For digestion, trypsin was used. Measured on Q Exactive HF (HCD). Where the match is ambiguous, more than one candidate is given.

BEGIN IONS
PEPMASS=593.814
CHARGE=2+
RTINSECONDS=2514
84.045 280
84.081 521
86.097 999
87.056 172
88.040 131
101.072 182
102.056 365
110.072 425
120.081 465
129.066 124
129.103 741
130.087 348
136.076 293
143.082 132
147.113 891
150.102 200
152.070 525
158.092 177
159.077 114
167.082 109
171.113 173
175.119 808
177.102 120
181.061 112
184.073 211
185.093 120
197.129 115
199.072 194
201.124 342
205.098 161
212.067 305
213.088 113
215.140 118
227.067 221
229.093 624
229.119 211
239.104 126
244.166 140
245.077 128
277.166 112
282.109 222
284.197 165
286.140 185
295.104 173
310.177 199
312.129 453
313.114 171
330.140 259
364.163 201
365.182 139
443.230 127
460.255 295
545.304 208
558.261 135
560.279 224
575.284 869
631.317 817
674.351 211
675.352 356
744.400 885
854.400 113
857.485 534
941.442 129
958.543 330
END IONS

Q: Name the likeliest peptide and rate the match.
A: NNTLLAQQER (0.99)

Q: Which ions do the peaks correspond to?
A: 84.045 (immonium E-H2O), 86.097 (immonium L/I), 87.056 (a1), 101.072 (immonium Q), 102.056 (immonium E), 158.092 (y1-NH3), 175.119 (y1), 212.067 (b2-NH3), 229.093 (b2), 312.129 (b3-H2O), 313.114 (b3-NH3), 330.140 (b3), 443.230 (b4), 560.279 (y4), 631.317 (y5), 744.400 (y6), 857.485 (y7)

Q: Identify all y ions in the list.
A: y1, y4, y5, y6 and y7.

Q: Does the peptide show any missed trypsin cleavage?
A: No site was missed.